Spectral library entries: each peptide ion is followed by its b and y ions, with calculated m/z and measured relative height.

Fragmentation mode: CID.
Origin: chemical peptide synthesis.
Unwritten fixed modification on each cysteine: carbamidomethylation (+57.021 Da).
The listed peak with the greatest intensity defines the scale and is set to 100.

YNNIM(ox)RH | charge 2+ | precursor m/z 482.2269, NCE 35
m=459.213;h=100 [y3], m=686.340;h=53 [y5], m=400.695;h=46 [y6²⁺],
m=808.377;h=42 [b6], m=278.114;h=41 [b2], m=392.156;h=38 [b3],
m=156.077;h=34 [y1], m=572.297;h=27 [y4], m=343.674;h=25 [y5²⁺],
m=312.178;h=23 [y2], m=505.241;h=11 [b4], m=404.692;h=8 [b6²⁺],
m=652.276;h=4 [b5], m=800.383;h=3 [y6], m=286.652;h=1 [y4²⁺]

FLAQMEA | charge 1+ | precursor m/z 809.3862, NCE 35
m=720.339;h=100 [b6], m=591.296;h=61 [b5], m=460.255;h=35 [b4],
m=549.234;h=15 [y5], m=261.160;h=9 [b2], m=478.197;h=9 [y4],
m=350.138;h=5 [y3], m=332.197;h=3 [b3], m=662.318;h=2 [y6]

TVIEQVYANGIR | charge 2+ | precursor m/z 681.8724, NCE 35
m=693.368;h=100 [y6], m=581.814;h=58 [y10²⁺], m=904.477;h=51 [b8],
m=530.305;h=48 [y5], m=670.377;h=39 [b6], m=459.267;h=36 [y4],
m=920.495;h=35 [y8], m=792.436;h=34 [y7], m=1049.537;h=34 [y9],
m=1162.621;h=27 [y10], m=345.224;h=20 [y3], m=833.440;h=19 [b7],
m=1188.626;h=19 [b11], m=1018.520;h=14 [b9], m=571.309;h=12 [b5],
m=460.751;h=11 [y8²⁺], m=443.250;h=9 [b4], m=288.203;h=7 [y2],
m=314.207;h=6 [b3], m=1075.542;h=6 [b10], m=201.123;h=5 [b2],
m=525.272;h=4 [y9²⁺], m=396.722;h=2 [y7²⁺]

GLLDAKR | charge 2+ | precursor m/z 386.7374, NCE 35
m=301.685;h=100 [y5²⁺], m=489.278;h=77 [y4], m=602.362;h=69 [y5],
m=374.251;h=32 [y3], m=171.113;h=20 [b2], m=358.227;h=12 [y6²⁺],
m=175.119;h=9 [y1], m=284.197;h=7 [b3], m=303.214;h=6 [y2],
m=245.143;h=4 [y4²⁺], m=399.224;h=4 [b4], m=470.261;h=3 [b5]

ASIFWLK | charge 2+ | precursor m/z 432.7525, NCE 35
m=593.345;h=100 [y4], m=706.429;h=89 [y5], m=353.718;h=62 [y5²⁺],
m=159.076;h=23 [b2], m=446.276;h=16 [y3], m=793.461;h=11 [y6],
m=419.229;h=8 [b4], m=147.113;h=7 [y1], m=260.197;h=7 [y2],
m=397.234;h=7 [y6²⁺], m=718.392;h=7 [b6], m=272.160;h=5 [b3],
m=605.308;h=3 [b5]

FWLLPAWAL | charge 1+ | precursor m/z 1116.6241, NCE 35
m=985.529;h=100 [b8], m=914.492;h=60 [b7], m=557.308;h=58 [y5],
m=670.392;h=14 [y6], m=728.413;h=11 [b6], m=783.476;h=5 [y7],
m=560.323;h=4 [b4], m=389.218;h=2 [y3], m=447.239;h=2 [b3],
m=969.556;h=2 [y8], m=657.376;h=1 [b5]

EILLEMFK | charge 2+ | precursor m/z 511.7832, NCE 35
m=554.264;h=100 [y4], m=425.222;h=39 [y3], m=667.348;h=26 [y5],
m=390.720;h=19 [y6²⁺], m=780.432;h=18 [y6], m=294.181;h=8 [y2],
m=243.134;h=7 [b2], m=356.218;h=4 [b3], m=469.302;h=2 [b4],
m=876.454;h=2 [b7], m=447.262;h=1 [y7²⁺], m=598.345;h=1 [b5],
m=893.516;h=1 [y7]

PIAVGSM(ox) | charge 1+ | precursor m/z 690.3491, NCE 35
m=409.175;h=100 [y4], m=480.212;h=81 [y5], m=381.250;h=68 [b4],
m=525.303;h=46 [b6], m=282.181;h=43 [b3], m=438.271;h=25 [b5],
m=310.107;h=24 [y3], m=593.296;h=15 [y6], m=253.085;h=14 [y2],
m=211.144;h=10 [b2]

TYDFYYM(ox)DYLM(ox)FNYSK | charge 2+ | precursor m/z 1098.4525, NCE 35
m=1506.628;h=100 [y11], m=805.355;h=63 [y6], m=1343.565;h=54 [y10],
m=1196.529;h=45 [y9], m=918.439;h=42 [y7], m=658.320;h=40 [y5],
m=1081.502;h=34 [y8], m=1669.691;h=33 [y12], m=672.286;h=24 [y10²⁺],
m=511.251;h=21 [y4], m=908.883;h=21 [y13²⁺], m=835.349;h=20 [y12²⁺],
m=1538.585;h=20 [b11], m=1278.466;h=18 [b9], m=1391.550;h=18 [b10],
m=1685.654;h=18 [b12], m=966.397;h=17 [y14²⁺], m=690.277;h=16 [b5],
m=1962.760;h=14 [b14], m=397.208;h=13 [y3], m=380.145;h=11 [b3],
m=1799.697;h=11 [b13], m=853.340;h=10 [b6], m=1000.376;h=9 [b7],
m=1816.760;h=8 [y13], m=753.818;h=7 [y11²⁺], m=527.214;h=6 [b4],
m=1115.403;h=6 [b8], m=1931.787;h=4 [y14], m=1047.929;h=2 [y15²⁺]

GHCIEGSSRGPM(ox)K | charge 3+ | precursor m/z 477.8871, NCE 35
m=619.287;h=100 [y11²⁺], m=195.088;h=19 [b2], m=539.271;h=17 [y10²⁺],
m=418.208;h=15 [y8²⁺], m=643.274;h=12 [b12²⁺], m=178.063;h=6 [b3²⁺],
m=468.202;h=6 [b4], m=355.118;h=5 [b3], m=597.245;h=5 [b5],
m=448.222;h=3 [y4], m=196.104;h=2 [y3²⁺], m=835.409;h=2 [y8],
m=964.452;h=2 [y9], m=492.719;h=1 [b9²⁺], m=521.230;h=1 [b10²⁺]

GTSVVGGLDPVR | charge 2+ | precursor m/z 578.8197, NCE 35
m=713.394;h=100 [y7], m=812.462;h=46 [y8], m=486.267;h=33 [y4],
m=656.373;h=31 [y6], m=371.240;h=23 [y3], m=444.245;h=20 [b5],
m=499.785;h=13 [y10²⁺], m=550.309;h=13 [y11²⁺], m=786.399;h=13 [b9],
m=456.269;h=11 [y9²⁺], m=501.267;h=11 [b6], m=671.372;h=11 [b8],
m=911.531;h=11 [y9], m=345.177;h=8 [b4], m=599.351;h=8 [y5],
m=558.288;h=6 [b7], m=406.735;h=5 [y8²⁺], m=982.520;h=5 [b11],
m=998.563;h=3 [y10], m=357.201;h=1 [y7²⁺]